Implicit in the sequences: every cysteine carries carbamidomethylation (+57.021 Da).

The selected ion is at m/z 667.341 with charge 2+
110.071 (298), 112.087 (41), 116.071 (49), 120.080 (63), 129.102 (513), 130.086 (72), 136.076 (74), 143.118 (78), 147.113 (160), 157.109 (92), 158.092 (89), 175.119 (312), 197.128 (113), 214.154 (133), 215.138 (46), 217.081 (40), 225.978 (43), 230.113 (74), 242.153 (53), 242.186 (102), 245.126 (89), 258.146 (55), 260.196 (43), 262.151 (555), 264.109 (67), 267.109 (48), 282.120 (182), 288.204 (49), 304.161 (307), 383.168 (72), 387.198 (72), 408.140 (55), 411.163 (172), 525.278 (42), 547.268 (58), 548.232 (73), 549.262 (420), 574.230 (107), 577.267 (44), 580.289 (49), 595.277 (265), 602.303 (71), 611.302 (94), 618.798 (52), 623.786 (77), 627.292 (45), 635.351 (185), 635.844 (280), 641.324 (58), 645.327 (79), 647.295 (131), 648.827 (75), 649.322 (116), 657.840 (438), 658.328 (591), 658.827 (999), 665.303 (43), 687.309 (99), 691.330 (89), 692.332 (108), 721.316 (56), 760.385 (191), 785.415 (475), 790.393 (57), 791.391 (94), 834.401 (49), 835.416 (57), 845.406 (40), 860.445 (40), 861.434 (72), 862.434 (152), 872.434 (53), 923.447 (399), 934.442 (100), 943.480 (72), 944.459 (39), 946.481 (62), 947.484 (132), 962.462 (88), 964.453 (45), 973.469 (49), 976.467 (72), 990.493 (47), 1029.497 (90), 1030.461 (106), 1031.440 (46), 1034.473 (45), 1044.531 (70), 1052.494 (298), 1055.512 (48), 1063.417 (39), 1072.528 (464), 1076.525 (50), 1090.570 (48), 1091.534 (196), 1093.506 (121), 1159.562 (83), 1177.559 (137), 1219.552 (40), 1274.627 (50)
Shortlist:
1. RTELLGDSAESR (0.99)
Elemental formula: C53H92N18O22 | Calculated monoisotopic mass: 1332.6634 Da | Matched intensity: 38% | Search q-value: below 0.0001 | Measured neutral mass: 1332.667 Da | Residues whose order the peaks leave open: G6-D7
Fragment matches:
175.12	y1+ +R
262.15	y2+ +S
549.26	y5+ +SAE
721.32	y7+ +GD
834.40	y8+ +L
947.48	y9+ +L
1076.53	y10+ +E
1177.56	y11+ +T
387.20	b3+ +RTE
785.42	b7+
872.43	b8+ +S
943.48	b9+ +A
1072.53	b10+ +E
1159.56	b11+ +S
580.29	b11++
157.11	y1-H2O+
158.09	y1-NH3+
245.13	y2-NH3+
1055.51	b10-NH3+
1044.53	a10+
658.33	prec-H2O++
658.83	prec-NH3++
112.09	R-NH3 immonium

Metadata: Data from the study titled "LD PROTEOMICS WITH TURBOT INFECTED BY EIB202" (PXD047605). Organism(s): Scophthalmus maximus. The sample: material: liver lipid droplets; time: 48 hours post-injection; treatment: PBS injection (control). Peptides were produced with trypsin as the protease. Fragment spectra were generated by HCD and measured on Q Exactive HF.